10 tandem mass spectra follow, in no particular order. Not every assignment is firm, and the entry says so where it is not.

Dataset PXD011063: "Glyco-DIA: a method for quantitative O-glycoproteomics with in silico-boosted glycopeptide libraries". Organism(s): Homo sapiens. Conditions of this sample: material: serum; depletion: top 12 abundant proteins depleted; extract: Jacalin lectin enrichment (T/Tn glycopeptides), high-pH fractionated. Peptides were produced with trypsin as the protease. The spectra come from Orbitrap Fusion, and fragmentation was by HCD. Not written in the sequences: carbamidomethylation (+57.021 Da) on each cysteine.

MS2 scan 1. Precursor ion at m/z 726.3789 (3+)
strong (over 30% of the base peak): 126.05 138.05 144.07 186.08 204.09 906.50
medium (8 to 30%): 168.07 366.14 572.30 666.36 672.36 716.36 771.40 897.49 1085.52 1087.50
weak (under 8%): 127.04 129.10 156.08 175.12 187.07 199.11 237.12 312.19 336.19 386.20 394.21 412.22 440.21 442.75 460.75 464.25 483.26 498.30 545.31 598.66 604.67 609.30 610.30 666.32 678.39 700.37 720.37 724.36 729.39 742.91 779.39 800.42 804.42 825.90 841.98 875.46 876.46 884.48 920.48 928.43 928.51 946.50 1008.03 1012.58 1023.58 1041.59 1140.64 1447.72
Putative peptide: EAKET[Glycan:O-HexNAc1Hex1]LQKLPEEIQR
Probability: 0.90
Modifications: O-linked sugar of composition HexNAc1Hex1 on T5
Chemical formula: C92H157N23O37
Calculated mass: 2176.1111 Da
Error: +1.7 ppm
Bonds covered: 7 of 14
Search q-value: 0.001
Species: Homo sapiens
Ions assigned: [(175.12, "y1 +R"), (545.31, "y4 +EIQ"), (771.40, "y6 +PE"), (386.20, "y6++"), (884.48, "y7 +L"), (442.75, "y7++"), (1012.58, "y8 +K"), (1140.64, "y9 +Q"), (841.98, "y14++"), (672.36, "b6"), (800.42, "b7 +Q"), (928.51, "b8 +K"), (1041.59, "b9 +L"), (440.21, "b4-H2O"), (1023.58, "b9-H2O"), (138.05, "oxonium HexNAc fragment"), (144.07, "oxonium HexNAc fragment"), (168.07, "oxonium HexNAc-2H2O"), (186.08, "oxonium HexNAc-H2O"), (204.09, "oxonium HexNAc"), (366.14, "oxonium HexHexNAc"), (604.67, "Y0+++"), (906.50, "Y0++"), (1008.03, "Y1++")]

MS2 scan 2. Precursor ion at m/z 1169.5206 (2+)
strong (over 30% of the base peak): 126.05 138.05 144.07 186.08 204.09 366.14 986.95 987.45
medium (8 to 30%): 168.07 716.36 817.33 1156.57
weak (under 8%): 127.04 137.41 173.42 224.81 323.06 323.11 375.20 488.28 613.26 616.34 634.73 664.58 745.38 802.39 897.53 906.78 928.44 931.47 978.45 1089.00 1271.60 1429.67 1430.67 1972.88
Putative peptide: GGETAQSADPQWEQLNNK, carrying O-linked sugar of composition HexNAc1Hex1 (+365.132 Da) at an undetermined site
Probability: 0.90
Ions assigned: [(375.20, "y3 +NNK"), (488.28, "y4 +L"), (616.34, "y5 +Q"), (745.38, "y6 +E"), (931.47, "y7 +W"), (1156.57, "y9 +PQ"), (1271.60, "y10 +D"), (1429.67, "y12 +SA"), (817.33, "b9"), (613.26, "b7-H2O"), (138.05, "oxonium HexNAc fragment"), (144.07, "oxonium HexNAc fragment"), (168.07, "oxonium HexNAc-2H2O"), (186.08, "oxonium HexNAc-H2O"), (204.09, "oxonium HexNAc"), (366.14, "oxonium HexHexNAc"), (986.95, "Y0++"), (1972.88, "Y0"), (987.45, "Y0++ isotope"), (1430.67, "y12 isotope")]

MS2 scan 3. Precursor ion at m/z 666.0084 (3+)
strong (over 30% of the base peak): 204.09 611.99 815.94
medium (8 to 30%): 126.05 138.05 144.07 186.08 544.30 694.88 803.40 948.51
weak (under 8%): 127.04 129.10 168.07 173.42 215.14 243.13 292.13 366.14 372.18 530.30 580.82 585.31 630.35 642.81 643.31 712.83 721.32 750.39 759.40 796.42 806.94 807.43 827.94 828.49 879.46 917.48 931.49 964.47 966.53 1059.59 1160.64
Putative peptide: IEEVTKKGNEAVASR + O-linked sugar of composition HexNAc1Hex1 (+365.132 Da) (site open)
Probability: 0.90
Ions assigned: [(803.40, "y8"), (931.49, "y9 +K"), (1059.59, "y10 +K"), (530.30, "y10++"), (1160.64, "y11 +T"), (580.82, "y11++"), (630.35, "y12++ +V"), (694.88, "y13++ +E"), (759.40, "y14++ +E"), (243.13, "b2 +IE"), (372.18, "b3 +E"), (828.49, "b7"), (750.39, "y14-H2O++"), (215.14, "a2"), (138.05, "oxonium HexNAc fragment"), (144.07, "oxonium HexNAc fragment"), (168.07, "oxonium HexNAc-2H2O"), (186.08, "oxonium HexNAc-H2O"), (204.09, "oxonium HexNAc"), (366.14, "oxonium HexHexNAc"), (544.30, "Y0+++"), (611.99, "Y1+++"), (815.94, "Y0++"), (917.48, "Y1++")]

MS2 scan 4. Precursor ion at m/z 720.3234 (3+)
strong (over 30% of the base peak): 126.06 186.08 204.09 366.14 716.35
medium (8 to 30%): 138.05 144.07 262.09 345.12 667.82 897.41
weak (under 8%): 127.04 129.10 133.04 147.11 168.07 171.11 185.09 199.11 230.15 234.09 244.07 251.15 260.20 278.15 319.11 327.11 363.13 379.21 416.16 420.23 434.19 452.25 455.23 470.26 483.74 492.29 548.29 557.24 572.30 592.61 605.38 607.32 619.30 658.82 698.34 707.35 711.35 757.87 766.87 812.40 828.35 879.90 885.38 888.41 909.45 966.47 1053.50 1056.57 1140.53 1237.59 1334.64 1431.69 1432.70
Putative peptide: CTTPPPSSGPTYQCLK with O-linked sugar of composition HexNAc1Hex1 (+365.132 Da); the site is not settled
Probability: 0.90
Ions assigned: [(147.11, "y1 +K"), (260.20, "y2 +L"), (420.23, "y3 +C"), (548.29, "y4 +Q"), (711.35, "y5 +Y"), (812.40, "y6 +T"), (909.45, "y7 +P"), (455.23, "y7++"), (966.47, "y8 +G"), (483.74, "y8++"), (1053.50, "y9 +S"), (1140.53, "y10 +S"), (1237.59, "y11 +P"), (619.30, "y11++"), (1334.64, "y12 +P"), (667.82, "y12++"), (1431.69, "y13 +P"), (716.35, "y13++"), (766.87, "y14++ +T"), (262.09, "b2 +CT"), (363.13, "b3 +T"), (557.24, "b5 +PP"), (828.35, "b8 +PSS"), (885.38, "b9 +G"), (129.10, "y1-H2O"), (658.82, "y12-H2O++"), (707.35, "y13-H2O++"), (757.87, "y14-H2O++"), (244.07, "b2-H2O"), (345.12, "b3-H2O"), (133.04, "a1"), (234.09, "a2"), (138.05, "oxonium HexNAc fragment"), (144.07, "oxonium HexNAc fragment"), (168.07, "oxonium HexNAc-2H2O"), (186.08, "oxonium HexNAc-H2O"), (204.09, "oxonium HexNAc"), (366.14, "oxonium HexHexNAc"), (897.41, "Y0++"), (171.11, "internal TP-CO"), (185.09, "internal PS"), (199.11, "internal TP"), (1432.70, "y13 isotope")]

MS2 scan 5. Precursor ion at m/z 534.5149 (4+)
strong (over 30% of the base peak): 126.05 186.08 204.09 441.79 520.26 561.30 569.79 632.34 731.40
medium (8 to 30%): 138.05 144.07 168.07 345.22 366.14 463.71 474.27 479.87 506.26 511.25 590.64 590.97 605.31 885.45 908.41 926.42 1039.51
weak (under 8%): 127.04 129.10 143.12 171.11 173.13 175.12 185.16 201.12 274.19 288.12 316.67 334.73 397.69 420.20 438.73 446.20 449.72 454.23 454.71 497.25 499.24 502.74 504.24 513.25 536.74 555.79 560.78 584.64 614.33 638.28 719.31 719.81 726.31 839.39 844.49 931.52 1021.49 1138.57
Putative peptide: SKDHEELSLVASEAVR and O-linked sugar of composition HexNAc1Hex1 (+365.132 Da), position not fixed by the fragments
Probability: 0.90
Ions assigned: [(175.12, "y1 +R"), (274.19, "y2 +V"), (345.22, "y3 +A"), (474.27, "y4 +E"), (561.30, "y5 +S"), (632.34, "y6 +A"), (316.67, "y6++"), (731.40, "y7 +V"), (844.49, "y8 +L"), (931.52, "y9 +S"), (726.31, "b6"), (839.39, "b7 +L"), (420.20, "b7++"), (926.42, "b8 +S"), (463.71, "b8++"), (1039.51, "b9 +L"), (520.26, "b9++"), (1138.57, "b10 +V"), (569.79, "b10++"), (605.31, "b11++ +A"), (614.33, "y6-H2O"), (908.41, "b8-H2O"), (454.71, "b8-H2O++"), (1021.49, "b9-H2O"), (511.25, "b9-H2O++"), (560.78, "b10-H2O++"), (138.05, "oxonium HexNAc fragment"), (144.07, "oxonium HexNAc fragment"), (168.07, "oxonium HexNAc-2H2O"), (186.08, "oxonium HexNAc-H2O"), (204.09, "oxonium HexNAc"), (366.14, "oxonium HexHexNAc"), (590.64, "Y0+++"), (885.45, "Y0++"), (143.12, "internal VA-CO"), (171.11, "internal VA"), (173.13, "internal LS-CO"), (201.12, "internal LS"), (288.12, "internal ASE"), (590.97, "Y0+++ isotope")]

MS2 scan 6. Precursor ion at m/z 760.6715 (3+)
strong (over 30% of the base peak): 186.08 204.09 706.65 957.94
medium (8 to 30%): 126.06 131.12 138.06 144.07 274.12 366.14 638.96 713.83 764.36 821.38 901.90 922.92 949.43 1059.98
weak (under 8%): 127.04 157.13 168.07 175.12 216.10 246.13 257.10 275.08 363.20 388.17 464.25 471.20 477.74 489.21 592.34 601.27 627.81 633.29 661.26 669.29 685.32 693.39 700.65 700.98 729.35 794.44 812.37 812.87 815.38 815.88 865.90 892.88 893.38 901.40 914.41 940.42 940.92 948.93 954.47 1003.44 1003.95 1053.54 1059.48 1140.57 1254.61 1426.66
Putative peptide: LCNTGDNSVCTTKTSTR plus O-linked sugar of composition HexNAc1Hex1 (+365.132 Da), site not determined
Probability: 0.90
Ions assigned: [(175.12, "y1 +R"), (363.20, "y3 +ST"), (464.25, "y4 +T"), (592.34, "y5 +K"), (693.39, "y6 +T"), (794.44, "y7 +T"), (954.47, "y8 +C"), (477.74, "y8++"), (1053.54, "y9 +V"), (1140.57, "y10 +S"), (1254.61, "y11 +N"), (627.81, "y11++"), (685.32, "y12++ +D"), (1426.66, "y13 +G"), (713.83, "y13++"), (764.36, "y14++ +T"), (821.38, "y15++ +N"), (901.40, "y16++ +C"), (601.27, "y16+++"), (274.12, "b2 +LC"), (388.17, "b3 +N"), (489.21, "b4 +T"), (661.26, "b6 +GD"), (812.37, "y15-H2O++"), (812.87, "y15-NH3++"), (892.88, "y16-NH3++"), (471.20, "b4-H2O"), (246.13, "a2"), (138.06, "oxonium HexNAc fragment"), (144.07, "oxonium HexNAc fragment"), (168.07, "oxonium HexNAc-2H2O"), (186.08, "oxonium HexNAc-H2O"), (204.09, "oxonium HexNAc"), (366.14, "oxonium HexHexNAc"), (638.96, "Y0+++"), (706.65, "Y1+++"), (957.94, "Y0++"), (1059.48, "Y1++"), (216.10, "internal NT"), (275.08, "internal CN"), (893.38, "y16-NH3++ isotope"), (901.90, "y16++ isotope"), (1059.98, "Y1++ isotope")]

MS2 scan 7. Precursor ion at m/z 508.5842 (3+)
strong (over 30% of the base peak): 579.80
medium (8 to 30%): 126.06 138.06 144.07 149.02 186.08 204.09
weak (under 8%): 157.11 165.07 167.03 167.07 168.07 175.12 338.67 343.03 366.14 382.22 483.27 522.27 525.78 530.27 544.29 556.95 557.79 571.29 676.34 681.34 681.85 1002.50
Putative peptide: RGPATPGPSYR, carrying O-linked sugar of composition HexNAc1Hex1 (+365.132 Da) at an undetermined site
Probability: 0.90
Ions assigned: [(175.12, "y1 +R"), (522.27, "y4 +PSY"), (676.34, "y6 +PG"), (338.67, "y6++"), (1002.50, "y10"), (382.22, "b4"), (483.27, "b5 +T"), (157.11, "y1-H2O"), (138.06, "oxonium HexNAc fragment"), (144.07, "oxonium HexNAc fragment"), (168.07, "oxonium HexNAc-2H2O"), (186.08, "oxonium HexNAc-H2O"), (204.09, "oxonium HexNAc"), (366.14, "oxonium HexHexNAc"), (579.80, "Y0++"), (681.34, "Y1++"), (681.85, "Y1++ isotope")]

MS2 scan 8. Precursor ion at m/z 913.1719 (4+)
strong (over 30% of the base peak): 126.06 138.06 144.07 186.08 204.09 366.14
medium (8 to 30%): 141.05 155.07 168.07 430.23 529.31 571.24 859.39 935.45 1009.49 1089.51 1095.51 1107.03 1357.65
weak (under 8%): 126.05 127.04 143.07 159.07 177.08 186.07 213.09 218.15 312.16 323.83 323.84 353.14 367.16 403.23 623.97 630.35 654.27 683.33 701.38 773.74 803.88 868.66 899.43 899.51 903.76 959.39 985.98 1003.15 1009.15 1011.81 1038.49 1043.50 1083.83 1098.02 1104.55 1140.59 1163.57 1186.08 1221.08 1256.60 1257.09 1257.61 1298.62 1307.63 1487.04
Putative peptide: DGSPDVTTADIGANTPDATKGCPDVQASLPDAK, carrying O-linked sugar of composition HexNAc1Hex1 (+365.132 Da) at an undetermined site
Probability: 0.90
Ions assigned: [(218.15, "y2 +AK"), (430.23, "y4 +PD"), (630.35, "y6 +SL"), (701.38, "y7 +A"), (1140.59, "y11"), (1357.65, "y13 +GC"), (935.45, "y18++"), (623.97, "y18+++"), (985.98, "y19++ +T"), (1107.03, "y22++ +GAN"), (1163.57, "y23++ +I"), (1221.08, "y24++ +D"), (1256.60, "y25++ +A"), (1009.15, "y30+++"), (571.24, "b6"), (959.39, "b10"), (1098.02, "y22-H2O++"), (1298.62, "y26-NH3++"), (654.27, "b7-H2O"), (138.06, "oxonium HexNAc fragment"), (144.07, "oxonium HexNAc fragment"), (168.07, "oxonium HexNAc-2H2O"), (186.08, "oxonium HexNAc-H2O"), (204.09, "oxonium HexNAc"), (366.14, "oxonium HexHexNAc"), (1095.51, "Y0+++"), (213.09, "internal PD"), (312.16, "internal PDV"), (1009.49, "y30+++ isotope"), (1257.09, "y25++ isotope")]

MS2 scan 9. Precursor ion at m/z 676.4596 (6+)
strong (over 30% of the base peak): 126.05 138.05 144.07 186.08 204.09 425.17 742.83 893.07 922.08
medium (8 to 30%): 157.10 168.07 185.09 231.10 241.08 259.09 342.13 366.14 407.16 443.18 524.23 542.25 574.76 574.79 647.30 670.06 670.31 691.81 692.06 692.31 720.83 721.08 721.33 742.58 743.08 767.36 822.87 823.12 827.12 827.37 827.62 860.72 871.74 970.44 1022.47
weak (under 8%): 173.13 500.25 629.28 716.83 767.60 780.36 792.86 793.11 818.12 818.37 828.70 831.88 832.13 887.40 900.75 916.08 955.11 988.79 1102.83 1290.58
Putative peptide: no peptide assigned

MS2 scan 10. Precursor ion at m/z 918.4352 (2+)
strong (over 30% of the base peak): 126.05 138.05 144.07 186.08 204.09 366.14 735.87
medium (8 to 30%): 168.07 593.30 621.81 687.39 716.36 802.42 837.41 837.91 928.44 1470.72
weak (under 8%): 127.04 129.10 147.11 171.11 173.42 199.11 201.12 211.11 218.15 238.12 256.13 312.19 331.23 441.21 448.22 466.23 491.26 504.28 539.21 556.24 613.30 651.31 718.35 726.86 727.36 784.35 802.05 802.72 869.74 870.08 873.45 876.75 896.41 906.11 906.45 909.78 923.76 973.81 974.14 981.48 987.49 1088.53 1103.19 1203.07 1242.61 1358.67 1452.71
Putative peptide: EVGPT[Glycan:O-HexNAc1Hex1]NADPVCLAK
Probability: 0.90
Modifications: O-linked sugar of composition HexNAc1Hex1 on T5
Chemical formula: C76H126N18O32S
Calculated mass: 1834.8506 Da
Error: +2.8 ppm
Bonds covered: 11 of 13
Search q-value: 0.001
Species: Homo sapiens
Ions assigned: [(147.11, "y1 +K"), (218.15, "y2 +A"), (331.23, "y3 +L"), (491.26, "y4 +C"), (687.39, "y6 +PV"), (802.42, "y7 +D"), (873.45, "y8 +A"), (987.49, "y9 +N"), (1088.53, "y10 +T"), (593.30, "y11++ +P"), (1242.61, "y12 +G"), (621.81, "y12++"), (784.35, "b8"), (129.10, "y1-H2O"), (613.30, "y12-NH3++"), (211.11, "b2-H2O"), (466.23, "b5-H2O"), (651.31, "b7-H2O"), (201.12, "a2"), (138.05, "oxonium HexNAc fragment"), (144.07, "oxonium HexNAc fragment"), (168.07, "oxonium HexNAc-2H2O"), (186.08, "oxonium HexNAc-H2O"), (204.09, "oxonium HexNAc"), (366.14, "oxonium HexHexNAc"), (735.87, "Y0++"), (837.41, "Y1++"), (1470.72, "Y0"), (171.11, "internal PT-CO"), (199.11, "internal PT"), (238.12, "internal GPT-H2O"), (256.13, "internal GPT"), (837.91, "Y1++ isotope")]